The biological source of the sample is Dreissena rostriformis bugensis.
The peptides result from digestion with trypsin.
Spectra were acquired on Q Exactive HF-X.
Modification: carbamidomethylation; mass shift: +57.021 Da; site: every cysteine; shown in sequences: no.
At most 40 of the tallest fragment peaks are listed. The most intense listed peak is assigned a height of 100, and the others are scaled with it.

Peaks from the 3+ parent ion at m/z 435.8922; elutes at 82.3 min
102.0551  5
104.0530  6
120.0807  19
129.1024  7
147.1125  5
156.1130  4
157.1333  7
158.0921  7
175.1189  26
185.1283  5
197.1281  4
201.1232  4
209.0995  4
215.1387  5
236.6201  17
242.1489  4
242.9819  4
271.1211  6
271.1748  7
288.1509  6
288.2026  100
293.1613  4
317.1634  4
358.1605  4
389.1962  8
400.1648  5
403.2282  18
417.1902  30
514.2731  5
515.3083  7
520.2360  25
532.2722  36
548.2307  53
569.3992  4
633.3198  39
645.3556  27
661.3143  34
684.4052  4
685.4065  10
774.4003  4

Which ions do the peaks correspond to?
175.12 y1, 288.20 y2, 403.23 y3, 532.27 y4, 645.36 y5, 288.15 b2, 417.19 b3, 209.10 b3 2+, 548.23 b4, 661.31 b5, 774.40 b6, 158.09 y1-NH3, 271.17 y2-NH3, 271.12 b2-NH3, 400.16 b3-NH3, 389.20 a3, 520.24 a4, 633.32 a5, 358.16 int LED, 102.06 imm E, 104.05 imm M

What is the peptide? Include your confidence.
MREMILEDLR
Match confidence: secure

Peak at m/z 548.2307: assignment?
You are looking at b4 at m/z 548.2307, which corresponds to the first 4 residues (MREM), charge 1+.

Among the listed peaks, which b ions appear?
b2, b3, b4, b5 and b6.

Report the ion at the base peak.
What appears at m/z 288.2026 is y2, namely the last 2 residues (LR), charge 1+.

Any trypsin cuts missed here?
No cut occurred after R2, so the count is 1.